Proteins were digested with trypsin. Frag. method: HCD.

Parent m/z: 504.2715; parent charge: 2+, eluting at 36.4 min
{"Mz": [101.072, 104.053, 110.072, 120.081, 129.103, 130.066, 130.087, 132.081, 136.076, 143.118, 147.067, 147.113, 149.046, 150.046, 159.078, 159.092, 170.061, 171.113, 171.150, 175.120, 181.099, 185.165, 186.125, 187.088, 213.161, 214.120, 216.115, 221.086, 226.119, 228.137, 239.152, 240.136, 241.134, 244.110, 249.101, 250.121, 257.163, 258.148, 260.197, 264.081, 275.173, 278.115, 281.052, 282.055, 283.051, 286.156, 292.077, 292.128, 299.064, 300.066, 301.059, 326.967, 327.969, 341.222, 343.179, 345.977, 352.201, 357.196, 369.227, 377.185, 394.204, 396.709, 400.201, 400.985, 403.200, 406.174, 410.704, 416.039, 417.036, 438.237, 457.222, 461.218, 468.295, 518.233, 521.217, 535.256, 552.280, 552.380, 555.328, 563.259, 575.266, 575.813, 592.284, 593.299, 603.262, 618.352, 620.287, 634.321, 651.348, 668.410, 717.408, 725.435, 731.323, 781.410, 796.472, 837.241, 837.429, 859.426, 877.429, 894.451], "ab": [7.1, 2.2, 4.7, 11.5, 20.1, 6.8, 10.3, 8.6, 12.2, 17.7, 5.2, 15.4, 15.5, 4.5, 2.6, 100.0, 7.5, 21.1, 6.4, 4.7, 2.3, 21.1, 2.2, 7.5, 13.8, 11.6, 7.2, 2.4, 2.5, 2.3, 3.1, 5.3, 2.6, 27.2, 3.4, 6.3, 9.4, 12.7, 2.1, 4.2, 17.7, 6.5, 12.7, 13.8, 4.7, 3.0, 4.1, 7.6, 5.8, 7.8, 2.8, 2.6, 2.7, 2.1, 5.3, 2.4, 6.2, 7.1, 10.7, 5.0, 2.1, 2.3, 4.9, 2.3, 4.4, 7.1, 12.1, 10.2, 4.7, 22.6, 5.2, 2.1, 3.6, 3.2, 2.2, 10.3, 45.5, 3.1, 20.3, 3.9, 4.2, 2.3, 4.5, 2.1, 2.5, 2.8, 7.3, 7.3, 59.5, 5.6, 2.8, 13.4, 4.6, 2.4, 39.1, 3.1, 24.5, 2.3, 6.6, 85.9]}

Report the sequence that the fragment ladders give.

The precursor is at m/z 504.2715, its charge is 2+, and its neutral mass is 1006.528 Da.

y ions read from the C-terminal end; the starting point is water plus a proton (19.018):
y1 147.113: +128.095 = K
y2 275.173: +128.060 = Q
y3 438.237: +163.064 = Y
y4 552.280: +114.043 = N
y5 651.348: +99.068 = V
y6 837.429: +186.081 = W
y7 894.451: +57.022 = G
The whole peptide (MH+) lies 113.08 above the last y ion, matching L/I

Here is the b series, read from the N-terminus and starting from a proton (1.007):
b2 171.113: +170.106 = perhaps A + V, or G + L/I (order unknown)
b3 357.196: +186.083 = W

Calculated mass 1006.524 Da; matched peptide IGWVNYQK. The ladders do not distinguish L from I.

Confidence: very high, 99%
Interpreted peaks: 147.113 = y1 | 275.173 = y2 | 438.237 = y3 | 552.280 = y4 | 651.348 = y5 | 837.429 = y6 | 894.451 = y7 | 171.113 = b2 | 357.196 = b3 | 129.103 = y1-H2O | 130.087 = y1-NH3 | 257.163 = y2-H2O | 258.148 = y2-NH3 | 535.256 = y4-NH3 | 634.321 = y5-NH3 | 410.704 = y6-NH3(2+) | 877.429 = y7-NH3 | 143.118 = a2 | 186.125 = int. VN-CO | 214.120 = int. VN | 216.115 = int. GW-CO | 244.110 = int. GW | 250.121 = int. NY-CO | 278.115 = int. NY | 286.156 = int. WV | 292.128 = int. YQ | 343.179 = int. GWV | 377.185 = int. VNY | 400.201 = int. WVN | 406.174 = int. NYQ | 457.222 = int. GWVN | 101.072 = imm Q | 136.076 = imm Y | 159.092 = imm W
Likely also present: VLAGISVPPR, 2+, precursor 504.81. Ions: 175.120 = y1 | 213.161 = b2 | 341.222 = b4 | 369.227 = y3 | 468.295 = y4 | 555.328 = y5 | 668.410 = y6 | 725.435 = y7 | 796.472 = y8